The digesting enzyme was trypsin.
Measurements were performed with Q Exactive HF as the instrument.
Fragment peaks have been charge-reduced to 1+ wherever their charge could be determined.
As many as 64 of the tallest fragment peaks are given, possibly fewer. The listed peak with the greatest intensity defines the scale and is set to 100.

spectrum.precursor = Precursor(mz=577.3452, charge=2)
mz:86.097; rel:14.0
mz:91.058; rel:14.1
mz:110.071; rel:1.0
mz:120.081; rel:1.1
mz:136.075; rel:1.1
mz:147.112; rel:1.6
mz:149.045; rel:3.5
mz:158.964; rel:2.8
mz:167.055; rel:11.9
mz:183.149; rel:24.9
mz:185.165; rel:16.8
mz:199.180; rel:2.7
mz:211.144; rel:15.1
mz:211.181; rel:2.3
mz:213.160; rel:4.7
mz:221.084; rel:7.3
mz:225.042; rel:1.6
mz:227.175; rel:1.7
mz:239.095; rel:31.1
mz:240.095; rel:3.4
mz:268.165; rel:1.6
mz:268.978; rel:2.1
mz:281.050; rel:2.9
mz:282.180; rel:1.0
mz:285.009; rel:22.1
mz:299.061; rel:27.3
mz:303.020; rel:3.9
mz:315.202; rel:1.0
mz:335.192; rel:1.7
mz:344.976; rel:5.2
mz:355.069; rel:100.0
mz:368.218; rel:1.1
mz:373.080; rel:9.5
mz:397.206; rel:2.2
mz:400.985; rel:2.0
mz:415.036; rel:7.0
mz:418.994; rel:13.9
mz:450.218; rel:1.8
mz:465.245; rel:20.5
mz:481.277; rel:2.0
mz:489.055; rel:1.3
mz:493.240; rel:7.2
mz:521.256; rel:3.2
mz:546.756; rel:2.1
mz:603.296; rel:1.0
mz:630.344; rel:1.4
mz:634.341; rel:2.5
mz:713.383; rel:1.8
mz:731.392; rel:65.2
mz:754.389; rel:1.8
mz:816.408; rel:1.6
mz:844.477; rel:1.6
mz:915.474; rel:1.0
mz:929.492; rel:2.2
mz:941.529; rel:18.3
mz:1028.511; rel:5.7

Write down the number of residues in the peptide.
11 residues in total.

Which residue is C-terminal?
Lysine, K.

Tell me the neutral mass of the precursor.
Take the m/z, subtract 1.00728, multiply what remains by 2, and you get 1152.676 Da.

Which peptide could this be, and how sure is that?
LVPLPLADSTK
Chance of being right: 99%
Lower-ranked matches: -

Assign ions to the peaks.
86.097 = immonium L/I, 147.112 = y1, 185.165 = a2, 213.160 = b2, 282.180 = internal PLA, 335.192 = y3, 397.206 = internal PLAD, 450.218 = y4, 521.256 = y5, 634.341 = y6, 713.383 = y7-H2O, 731.392 = y7, 844.477 = y8, 941.529 = y9

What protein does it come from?
Putative 2-alkenal reductase (NVIE_011300, A0A060HP70), residues 167 to 177.